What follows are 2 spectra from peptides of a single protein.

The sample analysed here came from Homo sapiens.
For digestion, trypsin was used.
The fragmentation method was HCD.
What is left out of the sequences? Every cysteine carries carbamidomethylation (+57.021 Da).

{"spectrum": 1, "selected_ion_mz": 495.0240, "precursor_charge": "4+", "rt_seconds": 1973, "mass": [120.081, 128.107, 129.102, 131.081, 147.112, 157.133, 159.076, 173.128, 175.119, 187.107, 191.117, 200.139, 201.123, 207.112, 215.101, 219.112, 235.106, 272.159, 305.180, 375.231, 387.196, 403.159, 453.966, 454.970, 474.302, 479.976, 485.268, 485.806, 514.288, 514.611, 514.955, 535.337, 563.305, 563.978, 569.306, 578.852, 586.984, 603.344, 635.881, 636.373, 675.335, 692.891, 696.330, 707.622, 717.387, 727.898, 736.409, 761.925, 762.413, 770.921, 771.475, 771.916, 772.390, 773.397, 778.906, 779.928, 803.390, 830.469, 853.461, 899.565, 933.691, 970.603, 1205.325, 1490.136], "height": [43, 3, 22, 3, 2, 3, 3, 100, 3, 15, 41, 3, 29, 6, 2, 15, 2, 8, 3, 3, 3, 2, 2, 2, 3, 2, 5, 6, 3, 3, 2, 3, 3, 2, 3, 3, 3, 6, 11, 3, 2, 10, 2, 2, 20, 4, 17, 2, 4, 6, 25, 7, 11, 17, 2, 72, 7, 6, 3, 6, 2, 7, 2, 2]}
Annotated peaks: 173.128 a2+, 779.928 y15++, 120.081 imm. F, 191.117 internal AF-CO, 201.123 b2+, 771.475 y7+, 129.102 y1-H2O+, 736.409 y14++, 187.107 internal SV, 219.112 internal AF, 635.881 y12++, 692.891 y13++, 272.159 b3+, 970.603 y9+, 899.565 y8+, 485.806 y9++, 770.921 y15-H2O++, 207.112 internal FS-CO, 727.898 y14-NH3++, 569.306 y16+++, 305.180 y3+, 853.461 y16++, 159.076 internal SA, 578.852 y11++, 535.337 y10++, 200.139 y2-H2O+, 131.081 internal SA-CO, 147.112 y1+, 235.106 internal FS
Top candidate: SIAFSSNNSVAKPIQKSAK
P(correct): 99%

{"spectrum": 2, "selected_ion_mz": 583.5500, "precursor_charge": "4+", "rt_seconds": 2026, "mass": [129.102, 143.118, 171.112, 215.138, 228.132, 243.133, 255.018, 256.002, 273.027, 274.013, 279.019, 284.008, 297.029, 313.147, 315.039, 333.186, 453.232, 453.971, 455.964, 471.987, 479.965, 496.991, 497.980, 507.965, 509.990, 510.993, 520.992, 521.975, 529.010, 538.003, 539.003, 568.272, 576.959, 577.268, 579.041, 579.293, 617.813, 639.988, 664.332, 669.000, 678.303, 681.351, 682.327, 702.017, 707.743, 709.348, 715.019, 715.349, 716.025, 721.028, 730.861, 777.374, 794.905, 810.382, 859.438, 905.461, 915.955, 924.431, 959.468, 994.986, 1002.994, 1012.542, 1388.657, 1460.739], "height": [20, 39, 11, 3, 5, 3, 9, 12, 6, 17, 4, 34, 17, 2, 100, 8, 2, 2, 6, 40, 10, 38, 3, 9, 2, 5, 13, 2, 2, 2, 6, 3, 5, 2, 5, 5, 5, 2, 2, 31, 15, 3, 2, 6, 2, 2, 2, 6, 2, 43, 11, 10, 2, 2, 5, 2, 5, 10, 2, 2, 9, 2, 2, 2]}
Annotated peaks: 721.028 y21+++, 143.118 a2+, 669.000 y19+++, 678.303 y6+, 730.861 y13++, 171.112 b2+, 777.374 y7+, 1002.994 y19++, 333.186 y3+, 702.017 y20+++, 579.041 precursor-H2O++++, 617.813 y11++, 915.955 y17++, 579.293 precursor-NH3++++, 228.132 b3+, 639.988 y18+++, 905.461 y8+, 577.268 y5+, 959.468 y18++, 1460.739 y13+, 453.232 y8++, 794.905 y14++, 682.327 y12++
Top candidate: GIGVSSNGAKPELSEKVTEDGTR
P(correct): 99%

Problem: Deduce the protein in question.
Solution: Arginine/serine-rich protein 1 (RSRP1, Q9BUV0).

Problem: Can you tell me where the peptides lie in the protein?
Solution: GIGVSSNGAKPELSEKVTEDGTR (213-235), SIAFSSNNSVAKPIQKSAK (246-264).

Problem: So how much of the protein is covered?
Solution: They cover 42 of 290 residues (14%).